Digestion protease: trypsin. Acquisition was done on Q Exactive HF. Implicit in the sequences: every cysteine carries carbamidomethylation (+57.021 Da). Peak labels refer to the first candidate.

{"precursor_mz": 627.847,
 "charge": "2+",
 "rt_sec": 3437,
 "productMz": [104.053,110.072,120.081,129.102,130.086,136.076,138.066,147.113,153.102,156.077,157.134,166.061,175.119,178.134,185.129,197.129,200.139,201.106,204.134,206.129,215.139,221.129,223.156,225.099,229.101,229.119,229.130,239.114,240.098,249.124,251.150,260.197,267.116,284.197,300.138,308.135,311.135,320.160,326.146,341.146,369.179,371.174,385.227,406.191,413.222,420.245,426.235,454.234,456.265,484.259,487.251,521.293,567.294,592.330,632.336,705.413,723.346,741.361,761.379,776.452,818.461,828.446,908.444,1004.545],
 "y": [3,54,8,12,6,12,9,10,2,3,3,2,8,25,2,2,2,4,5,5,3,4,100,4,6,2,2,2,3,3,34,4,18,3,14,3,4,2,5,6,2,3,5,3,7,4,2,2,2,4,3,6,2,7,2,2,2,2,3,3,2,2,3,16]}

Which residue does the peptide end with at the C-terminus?
Lysine, i.e. K.

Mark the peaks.
104.053 (imm. M), 110.072 (imm. H), 129.102 (y1-H2O), 130.086 (y1-NH3), 147.113 (y1), 157.134 (internal AI-CO), 185.129 (internal AI), 201.106 (internal PM-CO), 223.156 (a2), 229.101 (internal PM), 251.150 (b2), 300.138 (internal PMA), 413.222 (internal IPMA), 420.245 (y4), 484.259 (internal PMAIA), 521.293 (y5), 592.330 (y6), 705.413 (y7), 776.452 (y8), 1004.545 (y10)

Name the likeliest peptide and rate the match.
HIPMAIATSSVK [very high]

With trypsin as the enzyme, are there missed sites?
None were missed.

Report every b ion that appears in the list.
b2.